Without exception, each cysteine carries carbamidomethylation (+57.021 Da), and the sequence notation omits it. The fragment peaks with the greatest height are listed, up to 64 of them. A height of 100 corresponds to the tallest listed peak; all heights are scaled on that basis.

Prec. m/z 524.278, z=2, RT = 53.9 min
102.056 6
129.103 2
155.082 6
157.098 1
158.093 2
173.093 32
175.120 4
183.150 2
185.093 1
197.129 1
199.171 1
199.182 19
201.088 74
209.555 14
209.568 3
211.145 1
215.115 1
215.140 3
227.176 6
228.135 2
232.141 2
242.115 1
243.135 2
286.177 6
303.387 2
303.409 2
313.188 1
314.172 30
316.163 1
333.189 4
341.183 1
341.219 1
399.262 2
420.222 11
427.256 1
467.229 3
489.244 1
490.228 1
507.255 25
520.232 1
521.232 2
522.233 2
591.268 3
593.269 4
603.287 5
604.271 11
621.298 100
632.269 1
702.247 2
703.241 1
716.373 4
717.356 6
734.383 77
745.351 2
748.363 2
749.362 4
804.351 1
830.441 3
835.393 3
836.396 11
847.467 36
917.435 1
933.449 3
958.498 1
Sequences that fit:
1. AEIINSSTGR, 99%
Modifications: none
Monoisotopic mass: 1046.5356 Da
Bonds covered: 8 of 9
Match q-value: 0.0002
Measured neutral mass: 1046.541 Da
Annotation: imm. E = 102.056, y1-17 = 158.093, a2 = 173.093, y1 = 175.120, int(II-28) = 199.182, b2 = 201.088, y2-17 = 215.115, int(EI-28) = 215.140, int(II) = 227.176, int(IN) = 228.135, y2 = 232.141, int(EI) = 243.135, a3 = 286.177, b3 = 314.172, y3-17 = 316.163, y3 = 333.189, int(IIN) = 341.219, a4 = 399.262, y4 = 420.222, b4 = 427.256, y5-18 = 489.244, y5-17 = 490.228, y5 = 507.255, y6-18 = 603.287, y6-17 = 604.271, y6 = 621.298, y7-18 = 716.373, y7-17 = 717.356, y7 = 734.383, y8-17 = 830.441, y8 = 847.467, y9-18 = 958.498

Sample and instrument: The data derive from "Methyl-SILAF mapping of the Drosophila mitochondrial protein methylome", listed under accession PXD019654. Source organism: Drosophila melanogaster. Cleaved with trypsin. Fragmentation by HCD.